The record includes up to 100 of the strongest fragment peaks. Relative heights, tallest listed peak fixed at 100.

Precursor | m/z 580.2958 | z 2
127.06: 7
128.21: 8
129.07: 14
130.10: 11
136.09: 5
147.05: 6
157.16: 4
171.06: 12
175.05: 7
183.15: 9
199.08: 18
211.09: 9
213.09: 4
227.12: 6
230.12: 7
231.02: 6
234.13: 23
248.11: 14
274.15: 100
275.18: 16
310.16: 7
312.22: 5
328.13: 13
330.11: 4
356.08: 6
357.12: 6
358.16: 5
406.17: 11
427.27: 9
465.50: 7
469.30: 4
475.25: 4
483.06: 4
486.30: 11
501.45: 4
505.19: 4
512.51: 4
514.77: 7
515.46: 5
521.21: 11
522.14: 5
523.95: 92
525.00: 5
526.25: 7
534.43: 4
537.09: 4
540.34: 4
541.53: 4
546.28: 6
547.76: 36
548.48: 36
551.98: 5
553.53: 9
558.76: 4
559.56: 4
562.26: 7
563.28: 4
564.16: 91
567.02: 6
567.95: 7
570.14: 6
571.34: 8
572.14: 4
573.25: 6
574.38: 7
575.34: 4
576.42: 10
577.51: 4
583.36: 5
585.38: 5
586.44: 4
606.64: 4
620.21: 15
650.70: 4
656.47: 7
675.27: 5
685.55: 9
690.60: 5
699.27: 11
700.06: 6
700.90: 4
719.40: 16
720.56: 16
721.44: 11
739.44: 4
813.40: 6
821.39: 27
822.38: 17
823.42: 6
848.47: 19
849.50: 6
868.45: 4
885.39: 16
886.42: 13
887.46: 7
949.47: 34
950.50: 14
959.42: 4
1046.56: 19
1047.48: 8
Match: IPTEVVDGDSK [99%]
Molecular formula: C49H82N12O20; Calculated mass: 1158.5768 Da; Matched intensity: 28%; Bonds covered: 9 of 10; Protein: Erythrocyte membrane protein band 4.1 like 3 (Epb41l3, A0A5F8MPE1); Location: 516-526; Order taken from the database: G8-D9
Peak assignments: 129.07 y1-18; 147.05 y1; 183.15 a2; 211.09 b2; 234.13 y2; 312.22 b3; 406.17 y4; 521.21 y5; 522.14 y5 iso1; 523.95 y10(2+); 540.34 b5; 620.21 y6; 719.40 y7; 848.47 y8; 849.50 y8 iso1; 949.47 y9; 950.50 y9 iso1; 1046.56 y10; 1047.48 y10 iso1

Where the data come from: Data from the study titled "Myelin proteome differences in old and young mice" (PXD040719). Sample species: Mus musculus. Digestion enzyme: trypsin. MS/MS on Orbitrap Fusion Lumos, fragmentation by HCD. Fragment masses are of low resolution, good to about 0.5 m/z.